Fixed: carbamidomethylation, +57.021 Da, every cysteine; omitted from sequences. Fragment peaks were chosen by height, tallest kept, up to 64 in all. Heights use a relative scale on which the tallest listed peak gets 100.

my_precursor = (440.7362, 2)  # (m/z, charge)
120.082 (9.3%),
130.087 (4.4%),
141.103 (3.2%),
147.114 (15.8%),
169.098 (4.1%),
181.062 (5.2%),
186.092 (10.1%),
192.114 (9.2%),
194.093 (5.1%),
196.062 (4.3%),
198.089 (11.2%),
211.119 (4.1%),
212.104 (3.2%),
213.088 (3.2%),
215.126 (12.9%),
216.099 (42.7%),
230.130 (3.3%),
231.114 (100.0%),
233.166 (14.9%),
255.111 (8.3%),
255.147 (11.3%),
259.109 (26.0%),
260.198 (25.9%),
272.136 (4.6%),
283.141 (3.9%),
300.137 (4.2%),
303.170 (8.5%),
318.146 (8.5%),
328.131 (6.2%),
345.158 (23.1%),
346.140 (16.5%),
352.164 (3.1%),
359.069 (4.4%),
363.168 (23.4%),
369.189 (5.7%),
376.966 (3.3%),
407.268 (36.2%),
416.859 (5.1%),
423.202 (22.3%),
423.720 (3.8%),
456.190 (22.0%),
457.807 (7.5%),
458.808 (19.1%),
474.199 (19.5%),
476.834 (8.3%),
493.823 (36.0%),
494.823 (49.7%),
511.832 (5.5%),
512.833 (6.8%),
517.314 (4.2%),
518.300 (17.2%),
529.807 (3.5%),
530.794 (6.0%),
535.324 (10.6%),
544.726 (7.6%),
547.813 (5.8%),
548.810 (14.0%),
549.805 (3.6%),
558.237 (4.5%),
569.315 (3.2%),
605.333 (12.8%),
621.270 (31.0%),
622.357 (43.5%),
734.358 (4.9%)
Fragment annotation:
mz,ion
147.114,y_1 +K
260.198,y_2 +I
407.268,y_3 +F
535.324,y_4 +Q
622.357,y_5 +S
259.109,b_2 +(pyro)-QF
346.140,b_3 +S
474.199,b_4 +Q
621.270,b_5 +F
734.358,b_6 +I
130.087,y_1-NH3
517.314,y_4-H2O
518.300,y_4-NH3
605.333,y_5-NH3
303.170,y_5-NH3++
328.131,b_3-H2O
456.190,b_4-H2O
231.114,a_2
318.146,a_3
198.089,internal SQ-H2O
216.099,internal SQ
345.158,internal FSQ-H2O
363.168,internal FSQ
120.082,Imm-F
Peptide candidates:
- (pyro)-QFSQFIK	98%
Molecular formula: C43H61N9O11 | Calculated monoisotopic mass: 879.4491 Da | Mass error: +10.0 ppm | Intensity explained: 60% | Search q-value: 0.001 | Species: Mytilus galloprovincialis | Order not shown by the fragments: Q1-F2

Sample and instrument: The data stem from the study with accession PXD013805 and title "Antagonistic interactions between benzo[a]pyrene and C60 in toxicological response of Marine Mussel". Taxonomy: Mytilus galloprovincialis. Digestive gland homogenised in RIPA buffer; 100 µg protein digested by FASP with trypsin, STAGE-tip cleanup; nano RSLC separation, positive ESI on Orbitrap Velos Pro, data-dependent top-10 CID, label-free. The proteins had been digested by trypsin. The experiment used LTQ Orbitrap Velos as its mass spectrometer.